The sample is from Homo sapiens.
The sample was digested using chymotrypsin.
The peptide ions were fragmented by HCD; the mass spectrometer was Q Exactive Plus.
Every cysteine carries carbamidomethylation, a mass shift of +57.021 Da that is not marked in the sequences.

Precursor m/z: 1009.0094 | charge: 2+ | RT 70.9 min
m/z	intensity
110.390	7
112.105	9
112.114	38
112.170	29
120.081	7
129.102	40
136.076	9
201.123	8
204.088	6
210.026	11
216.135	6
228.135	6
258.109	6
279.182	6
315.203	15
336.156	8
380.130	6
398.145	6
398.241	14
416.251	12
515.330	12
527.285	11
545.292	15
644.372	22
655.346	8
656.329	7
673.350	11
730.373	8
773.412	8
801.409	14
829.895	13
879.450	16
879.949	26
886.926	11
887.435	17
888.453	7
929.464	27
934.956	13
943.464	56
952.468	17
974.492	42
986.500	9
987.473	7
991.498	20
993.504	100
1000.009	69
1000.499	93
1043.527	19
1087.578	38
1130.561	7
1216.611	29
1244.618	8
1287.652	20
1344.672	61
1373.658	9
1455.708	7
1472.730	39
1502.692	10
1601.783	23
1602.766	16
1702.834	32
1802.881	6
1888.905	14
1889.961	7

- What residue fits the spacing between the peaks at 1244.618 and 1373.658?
  With a residue mass of 129.043, glutamate (E) matches the gap of 129.040.

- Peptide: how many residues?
  Residues: 18.

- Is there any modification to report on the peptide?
  None.

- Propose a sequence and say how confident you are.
  KSVTEQGAELSNEERNLL
Posterior probability: 99%

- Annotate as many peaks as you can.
  515.330 y4; 644.372 y5 +E; 773.412 y6 +E; 974.492 y8 +SN; 1087.578 y9 +L; 1216.611 y10 +E; 1287.652 y11 +A; 1344.672 y12 +G; 1472.730 y13 +Q; 1601.783 y14 +E; 1702.834 y15 +T; 1888.905 y17 +SV; 216.135 b2 +KS; 315.203 b3 +V; 416.251 b4 +T; 545.292 b5 +E; 673.350 b6 +Q; 730.373 b7 +G; 801.409 b8 +A; 1043.527 b10 +EL; 1130.561 b11 +S; 1244.618 b12 +N; 1373.658 b13 +E; 1502.692 b14 +E; 829.895 b15(2+) +R; 886.926 b16(2+) +N; 943.464 b17(2+) +L; 1455.708 y13-NH3; 398.241 b4-H2O; 527.285 b5-H2O; 655.346 b6-H2O; 656.329 b6-NH3; 934.956 b17-NH3(2+); 1000.009 precursor-H2O(2+); 1000.499 precursor-NH3(2+); 201.123 int(VT); 228.135 int(NL); 258.109 int(EQ); 887.435 b16(2+) 13C

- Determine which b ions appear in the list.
  b2, b3, b4, b5, b6, b7, b8, b10, b11, b12, b13, b14, b15, b16 and b17.

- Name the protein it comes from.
  14-3-3 protein zeta/delta (YWHAZ, P63104), residues 27 to 44.

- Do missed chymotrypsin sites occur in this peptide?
  2, namely after L10 and L17.

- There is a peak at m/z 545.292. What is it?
  What appears at m/z 545.292 is b5, namely the first 5 residues (KSVTE), charge 1+.